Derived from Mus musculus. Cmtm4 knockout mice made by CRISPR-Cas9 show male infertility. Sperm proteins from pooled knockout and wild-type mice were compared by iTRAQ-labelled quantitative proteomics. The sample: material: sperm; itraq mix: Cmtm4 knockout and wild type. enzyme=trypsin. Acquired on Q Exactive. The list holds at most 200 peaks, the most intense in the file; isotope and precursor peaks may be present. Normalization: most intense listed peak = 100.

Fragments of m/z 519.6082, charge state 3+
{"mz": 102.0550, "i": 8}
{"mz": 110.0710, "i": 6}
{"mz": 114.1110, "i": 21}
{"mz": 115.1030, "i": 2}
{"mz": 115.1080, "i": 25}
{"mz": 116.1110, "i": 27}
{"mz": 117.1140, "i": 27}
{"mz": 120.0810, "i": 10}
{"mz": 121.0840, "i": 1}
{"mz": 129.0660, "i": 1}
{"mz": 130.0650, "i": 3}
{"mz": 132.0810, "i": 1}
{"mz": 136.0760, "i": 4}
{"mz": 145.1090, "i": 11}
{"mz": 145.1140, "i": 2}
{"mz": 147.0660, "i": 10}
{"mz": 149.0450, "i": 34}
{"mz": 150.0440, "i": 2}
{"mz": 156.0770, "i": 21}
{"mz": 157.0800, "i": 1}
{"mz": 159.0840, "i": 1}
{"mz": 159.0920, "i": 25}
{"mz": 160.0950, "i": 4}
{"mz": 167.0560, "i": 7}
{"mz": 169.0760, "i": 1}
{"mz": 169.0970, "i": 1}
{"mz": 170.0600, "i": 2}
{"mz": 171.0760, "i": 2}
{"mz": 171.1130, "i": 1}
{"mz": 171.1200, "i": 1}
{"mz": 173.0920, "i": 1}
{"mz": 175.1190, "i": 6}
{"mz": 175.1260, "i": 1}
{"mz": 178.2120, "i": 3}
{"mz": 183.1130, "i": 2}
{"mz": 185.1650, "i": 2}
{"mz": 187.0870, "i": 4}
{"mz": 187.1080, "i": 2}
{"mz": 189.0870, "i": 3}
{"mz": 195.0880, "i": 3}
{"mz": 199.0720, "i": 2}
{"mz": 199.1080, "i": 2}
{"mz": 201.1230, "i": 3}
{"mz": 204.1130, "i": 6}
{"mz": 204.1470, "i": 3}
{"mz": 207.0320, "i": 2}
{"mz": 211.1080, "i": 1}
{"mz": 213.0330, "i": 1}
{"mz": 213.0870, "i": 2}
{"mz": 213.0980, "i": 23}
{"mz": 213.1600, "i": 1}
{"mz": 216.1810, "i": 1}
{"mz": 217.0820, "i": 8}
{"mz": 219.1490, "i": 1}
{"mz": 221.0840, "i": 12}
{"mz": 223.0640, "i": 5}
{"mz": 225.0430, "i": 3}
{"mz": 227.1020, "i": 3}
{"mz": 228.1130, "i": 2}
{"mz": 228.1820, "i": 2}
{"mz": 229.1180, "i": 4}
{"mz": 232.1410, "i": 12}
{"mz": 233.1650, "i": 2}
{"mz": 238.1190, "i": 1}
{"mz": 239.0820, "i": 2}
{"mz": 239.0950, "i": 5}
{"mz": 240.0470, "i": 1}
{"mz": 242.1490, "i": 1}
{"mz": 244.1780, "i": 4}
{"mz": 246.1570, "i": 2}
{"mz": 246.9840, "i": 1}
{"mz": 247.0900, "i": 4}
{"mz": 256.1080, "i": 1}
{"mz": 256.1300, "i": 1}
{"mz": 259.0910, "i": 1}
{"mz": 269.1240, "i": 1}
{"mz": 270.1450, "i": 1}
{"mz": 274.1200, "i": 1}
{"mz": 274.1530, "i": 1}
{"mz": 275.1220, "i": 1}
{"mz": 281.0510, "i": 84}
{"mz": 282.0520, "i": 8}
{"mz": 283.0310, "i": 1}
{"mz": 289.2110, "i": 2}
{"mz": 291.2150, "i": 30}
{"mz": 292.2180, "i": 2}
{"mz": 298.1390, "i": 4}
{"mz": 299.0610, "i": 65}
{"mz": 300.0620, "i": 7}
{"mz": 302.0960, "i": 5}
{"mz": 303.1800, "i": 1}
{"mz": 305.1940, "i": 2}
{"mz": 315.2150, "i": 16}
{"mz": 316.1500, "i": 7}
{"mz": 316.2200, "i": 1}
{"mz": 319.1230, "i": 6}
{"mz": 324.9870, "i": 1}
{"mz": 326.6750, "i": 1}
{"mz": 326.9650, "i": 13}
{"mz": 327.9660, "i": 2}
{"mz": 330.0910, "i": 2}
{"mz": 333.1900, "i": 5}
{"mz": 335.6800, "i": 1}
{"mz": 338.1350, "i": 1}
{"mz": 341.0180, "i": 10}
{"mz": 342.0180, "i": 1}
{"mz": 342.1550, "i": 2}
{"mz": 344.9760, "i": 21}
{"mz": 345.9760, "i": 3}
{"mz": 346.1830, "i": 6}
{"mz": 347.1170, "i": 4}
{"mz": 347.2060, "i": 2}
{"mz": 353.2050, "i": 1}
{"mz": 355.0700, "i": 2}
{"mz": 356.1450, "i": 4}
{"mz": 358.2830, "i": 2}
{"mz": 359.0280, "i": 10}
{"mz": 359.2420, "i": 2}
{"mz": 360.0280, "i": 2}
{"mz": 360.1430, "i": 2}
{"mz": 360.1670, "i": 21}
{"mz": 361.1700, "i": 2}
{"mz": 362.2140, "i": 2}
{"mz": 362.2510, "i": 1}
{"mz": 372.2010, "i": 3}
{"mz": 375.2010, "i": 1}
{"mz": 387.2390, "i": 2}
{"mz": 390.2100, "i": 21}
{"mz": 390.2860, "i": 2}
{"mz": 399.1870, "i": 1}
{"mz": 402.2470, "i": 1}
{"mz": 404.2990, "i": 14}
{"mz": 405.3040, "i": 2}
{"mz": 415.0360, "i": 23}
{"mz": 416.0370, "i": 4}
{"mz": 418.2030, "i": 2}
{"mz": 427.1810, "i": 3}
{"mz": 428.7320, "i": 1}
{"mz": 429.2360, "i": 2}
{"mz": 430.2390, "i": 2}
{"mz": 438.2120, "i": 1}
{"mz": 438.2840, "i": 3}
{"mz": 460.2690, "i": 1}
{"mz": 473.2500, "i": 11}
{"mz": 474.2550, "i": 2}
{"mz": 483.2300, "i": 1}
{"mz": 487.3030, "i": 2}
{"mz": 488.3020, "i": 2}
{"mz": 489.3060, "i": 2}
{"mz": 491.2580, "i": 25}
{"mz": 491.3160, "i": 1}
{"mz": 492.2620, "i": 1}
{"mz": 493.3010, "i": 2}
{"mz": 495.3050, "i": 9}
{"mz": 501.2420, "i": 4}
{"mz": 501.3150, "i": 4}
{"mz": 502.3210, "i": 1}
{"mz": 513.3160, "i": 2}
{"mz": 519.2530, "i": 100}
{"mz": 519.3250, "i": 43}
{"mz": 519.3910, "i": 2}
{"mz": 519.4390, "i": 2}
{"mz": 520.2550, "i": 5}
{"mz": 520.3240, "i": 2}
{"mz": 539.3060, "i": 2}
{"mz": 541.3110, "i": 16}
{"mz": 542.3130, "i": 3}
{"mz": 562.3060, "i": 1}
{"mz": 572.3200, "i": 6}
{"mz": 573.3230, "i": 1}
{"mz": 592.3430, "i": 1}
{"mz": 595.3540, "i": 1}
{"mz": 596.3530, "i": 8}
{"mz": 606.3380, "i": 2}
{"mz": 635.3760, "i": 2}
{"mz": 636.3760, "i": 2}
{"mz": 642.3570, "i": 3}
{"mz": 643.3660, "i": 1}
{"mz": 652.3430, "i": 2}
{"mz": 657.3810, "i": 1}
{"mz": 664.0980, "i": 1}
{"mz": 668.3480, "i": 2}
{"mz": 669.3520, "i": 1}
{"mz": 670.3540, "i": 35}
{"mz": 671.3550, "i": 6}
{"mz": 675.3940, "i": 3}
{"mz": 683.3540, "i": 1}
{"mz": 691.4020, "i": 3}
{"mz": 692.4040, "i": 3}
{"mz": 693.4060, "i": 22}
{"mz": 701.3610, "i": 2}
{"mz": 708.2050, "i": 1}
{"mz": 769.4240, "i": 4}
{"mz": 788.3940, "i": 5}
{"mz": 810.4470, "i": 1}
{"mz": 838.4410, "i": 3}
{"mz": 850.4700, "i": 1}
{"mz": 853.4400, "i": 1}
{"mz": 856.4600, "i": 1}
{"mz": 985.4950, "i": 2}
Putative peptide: [iTRAQ4plex]-VAPEEVSEVIFGH
Estimated confidence: 0.99
Chemical formula: C68[13C]3H109N16[15N]O22
Intensity explained: 29%
Specificity: one end was not made by the enzyme
Stretches of unproven order: P3-E4
Ions assigned:
b5 670.35
reporter ion 117.11
reporter ion 116.11
reporter ion 115.11
y2 213.10
y1 156.08
y3 360.17
reporter ion 114.11
b4 541.31
b2 315.22
intact tag 145.11
y4 473.25
F immonium 120.08
E immonium 102.06
EVS internal 316.15
b5 isotope 671.36
H immonium 110.07
y5 572.32
y7 788.39
PEE internal 356.15
b1 244.18
b6 769.42
APE internal 298.14
b7-H2O 838.44
a5 642.36
y2-H2O 195.09
APEE internal 427.18
b4 isotope 542.31
y3 isotope 361.17
y6 701.36
b5-H2O 652.34
a4 513.32
b8 985.50
SEVI internal 429.24
y3-H2O 342.16
reporter ion 115.10
y4 isotope 474.26
b2 isotope 316.22
PEE-H2O internal 338.14
y6-H2O 683.35
y5 isotope 573.32
a5 isotope 643.37
b7 856.46
a1 216.18
F immonium isotope 121.08
y1 isotope 157.08